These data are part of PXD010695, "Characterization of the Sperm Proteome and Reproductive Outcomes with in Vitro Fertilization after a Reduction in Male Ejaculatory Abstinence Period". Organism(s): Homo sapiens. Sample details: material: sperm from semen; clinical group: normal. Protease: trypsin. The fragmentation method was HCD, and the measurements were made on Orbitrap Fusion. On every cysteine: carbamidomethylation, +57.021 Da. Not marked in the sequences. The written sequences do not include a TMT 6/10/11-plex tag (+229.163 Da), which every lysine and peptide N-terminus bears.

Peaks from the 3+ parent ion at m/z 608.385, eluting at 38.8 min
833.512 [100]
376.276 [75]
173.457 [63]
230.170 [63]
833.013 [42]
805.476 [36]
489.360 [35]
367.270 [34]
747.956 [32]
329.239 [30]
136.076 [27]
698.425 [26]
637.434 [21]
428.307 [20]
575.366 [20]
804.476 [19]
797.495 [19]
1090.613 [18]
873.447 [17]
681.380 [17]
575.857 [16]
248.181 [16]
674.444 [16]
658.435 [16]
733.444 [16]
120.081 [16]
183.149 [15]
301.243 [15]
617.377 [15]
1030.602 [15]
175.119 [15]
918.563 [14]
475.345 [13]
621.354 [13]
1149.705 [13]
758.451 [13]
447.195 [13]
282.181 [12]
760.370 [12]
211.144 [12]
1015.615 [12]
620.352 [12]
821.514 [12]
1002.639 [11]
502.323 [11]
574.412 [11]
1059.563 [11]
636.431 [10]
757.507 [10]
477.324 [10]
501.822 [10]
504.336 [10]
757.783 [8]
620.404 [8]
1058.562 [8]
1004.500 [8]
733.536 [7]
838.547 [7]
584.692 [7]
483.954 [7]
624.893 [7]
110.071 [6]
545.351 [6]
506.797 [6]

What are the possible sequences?
VVFVFGPDKK
Confidence: almost certain

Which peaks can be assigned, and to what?
120.081 imm F, 230.170 tag ion, 301.243 a1, 329.239 b1, 367.270 y2(2+), 376.276 y1, 428.307 b2, 501.822 y5(2+), 502.323 y5(2+) iso1, 624.893 y7(2+), 674.444 b4, 698.425 y8(2+), 733.536 y2, 747.956 y9(2+), 821.514 b5, 1002.639 y5, 1090.613 b8, 1149.705 y6

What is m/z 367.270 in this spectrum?
m/z 367.270: y2(2+), the last 2 residues (KK), charge 2+.